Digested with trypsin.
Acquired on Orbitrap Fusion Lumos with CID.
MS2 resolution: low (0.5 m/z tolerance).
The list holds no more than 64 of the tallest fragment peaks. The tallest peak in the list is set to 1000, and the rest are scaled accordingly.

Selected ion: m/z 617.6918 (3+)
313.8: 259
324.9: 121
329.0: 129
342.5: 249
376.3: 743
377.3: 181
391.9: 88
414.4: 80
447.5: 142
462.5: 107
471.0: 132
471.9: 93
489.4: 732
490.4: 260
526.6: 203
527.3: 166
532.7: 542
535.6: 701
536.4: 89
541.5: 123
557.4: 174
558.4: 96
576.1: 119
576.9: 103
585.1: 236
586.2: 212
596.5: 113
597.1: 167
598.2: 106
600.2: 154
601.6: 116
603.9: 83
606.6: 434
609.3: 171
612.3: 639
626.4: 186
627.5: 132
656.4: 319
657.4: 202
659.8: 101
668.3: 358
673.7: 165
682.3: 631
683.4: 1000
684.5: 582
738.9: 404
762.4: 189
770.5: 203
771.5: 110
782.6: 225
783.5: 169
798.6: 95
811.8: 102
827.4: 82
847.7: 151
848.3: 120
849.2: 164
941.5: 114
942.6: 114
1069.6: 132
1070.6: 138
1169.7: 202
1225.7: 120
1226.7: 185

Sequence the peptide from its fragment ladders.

The precursor ion at m/z 617.6918 carries charge 3+, so its neutral mass is 1850.054 Da.

In the y series, reading runs from the C-terminus and begins at water plus a proton (19.018):
y1 376.3: +357.3 = K(+229.16)
y2 489.4: +113.1 = L/I
y3 626.4: +137.0 = H
y4 683.4: +57.0 = G
y5 782.6: +99.2 = V
Remainder from the last y ion to MH+: 1068.5 = a gap of unknown composition

b ladder (N-terminus first), start = proton (1.007):
b? 557.4: +556.4 = a gap of unknown composition
b? 656.4: +99.0 = V
b? 770.5: +114.1 = N
b? 827.4: +56.9 = G
b? 941.5: +114.1 = N
b? 1069.6: +128.1 = Q
b? 1225.7: +156.1 = a gap consistent with R, or G + V
(MH+ - H2O) less the final b ion: 607.4 = a gap of unknown composition

From these steps alone: {556.4}VNGNQVGHLK[TMT6plex]. L = Leu or Ile.

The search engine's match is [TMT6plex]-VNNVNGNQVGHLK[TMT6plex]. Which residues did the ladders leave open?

[TMT6plex]-VNN accounts for the 556.4 gap (calc. 556.317).
Peptide mass: 1850.053 Da (calculated).

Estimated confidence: 0.99
Ions assigned: 683.4 = y(4)+, 376.3 = y(1)+, 489.4 = y(2)+, 535.6 = b(8)++, 682.3 = b(11)++, 684.5 = y(4)+ isotope, 738.9 = b(12)++, 656.4 = b(4)+, 490.4 = y(2)+ isotope, 313.8 = y(3)++, 342.5 = y(4)++ or y(7)+++, 585.1 = b(9)++, 782.6 = y(5)+, 770.5 = b(5)+, 626.4 = y(3)+, 377.3 = y(1)+ isotope, 557.4 = b(3)+, 1069.6 = b(8)+, 541.5 = y(8)++, 1225.7 = b(10)+, 576.1 = b(9)-H2O++, 941.5 = b(7)+, 771.5 = b(5)+ isotope, 462.5 = b(7)-H2O++, 391.9 = y(5)++, 827.4 = b(6)+, 414.4 = b(6)++